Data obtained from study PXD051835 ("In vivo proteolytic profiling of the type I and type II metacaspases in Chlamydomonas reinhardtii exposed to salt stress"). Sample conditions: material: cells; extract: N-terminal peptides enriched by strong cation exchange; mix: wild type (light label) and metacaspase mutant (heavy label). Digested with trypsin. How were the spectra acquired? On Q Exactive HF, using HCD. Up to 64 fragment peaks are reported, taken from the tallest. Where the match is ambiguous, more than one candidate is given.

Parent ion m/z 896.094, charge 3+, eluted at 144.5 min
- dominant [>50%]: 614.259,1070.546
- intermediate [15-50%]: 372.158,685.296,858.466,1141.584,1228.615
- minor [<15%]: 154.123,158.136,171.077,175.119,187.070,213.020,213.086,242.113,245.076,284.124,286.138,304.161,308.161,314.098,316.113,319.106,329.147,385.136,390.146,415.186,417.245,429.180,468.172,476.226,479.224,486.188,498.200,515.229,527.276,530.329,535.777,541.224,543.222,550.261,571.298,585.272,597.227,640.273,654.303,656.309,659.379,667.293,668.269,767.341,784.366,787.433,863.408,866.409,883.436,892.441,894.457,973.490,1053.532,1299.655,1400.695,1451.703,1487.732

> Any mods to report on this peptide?
Nope.

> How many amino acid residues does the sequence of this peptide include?
26 residues.

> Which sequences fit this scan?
{"QLMGNAAVVADESTASAPDAQEILER": "90%"}

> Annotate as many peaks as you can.
175.119 y1, 187.070 AD internal, 213.086 PD internal, 245.076 DE internal, 284.124 APD internal, 286.138 VAD internal, 304.161 y2, 316.113 ADE internal, 329.147 AQE internal, 417.245 y3, 530.329 y4, 535.777 y9 2+, 541.224 PDAQE internal, 571.298 y10 2+, 787.433 y6, 858.466 y7, 866.409 y16 2+, 973.490 y8, 1141.584 y10, 1228.615 y11, 1299.655 y12, 1400.695 y13, 1487.732 y14